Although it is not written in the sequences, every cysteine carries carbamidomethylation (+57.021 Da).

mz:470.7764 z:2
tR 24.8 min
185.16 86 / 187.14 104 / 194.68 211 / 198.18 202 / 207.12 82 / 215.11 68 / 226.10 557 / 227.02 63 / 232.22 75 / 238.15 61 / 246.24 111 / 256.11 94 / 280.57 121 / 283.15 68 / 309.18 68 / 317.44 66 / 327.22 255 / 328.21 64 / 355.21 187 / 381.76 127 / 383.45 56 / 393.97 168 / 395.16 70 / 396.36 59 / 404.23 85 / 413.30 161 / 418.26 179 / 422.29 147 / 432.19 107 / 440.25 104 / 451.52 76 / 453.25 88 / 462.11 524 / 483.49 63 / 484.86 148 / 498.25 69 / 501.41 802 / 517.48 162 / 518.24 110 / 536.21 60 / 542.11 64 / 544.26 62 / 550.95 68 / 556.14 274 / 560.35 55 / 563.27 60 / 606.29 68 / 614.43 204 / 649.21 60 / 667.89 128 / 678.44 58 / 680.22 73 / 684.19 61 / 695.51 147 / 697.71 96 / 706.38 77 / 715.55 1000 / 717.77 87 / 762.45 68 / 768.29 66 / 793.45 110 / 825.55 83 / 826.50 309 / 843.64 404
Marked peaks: a2 198.18, b2 226.10, y2 246.24, b3-18 309.18, y3 317.44, b3 327.22, y4 404.23, b4-18 or y8^2 422.29, b4 440.25, p-18^2 462.11, y5 501.41, y6 614.43, b7-17 678.44, b7 695.51, y7 715.55, y8-18 825.55, y8-17 826.50, y8 843.64
First choice: PQTLPSAVK
Conf.: 0.99
Also possible: none
Mods: none
Molecular formula: C42H73N11O13
Share of listed intensity explained: 53%
Backbone bonds with an ion: 7 of 8
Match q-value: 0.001
From protein: Nuclear inhibitor of protein phosphatase 1 (Ppp1r8, Q8R3G1)
Location: 130-138
Taxon: Mus musculus
Neutral mass: 939.538 Da
Residues the ladder does not order: V8-K9

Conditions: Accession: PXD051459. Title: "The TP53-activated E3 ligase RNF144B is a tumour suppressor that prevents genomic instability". In terms of species, the sample is from Mus musculus. The protease used was trypsin. Precursors were fragmented using HCD; instrument: Orbitrap Eclipse. The fragment scans are low resolution (about ±0.5 m/z).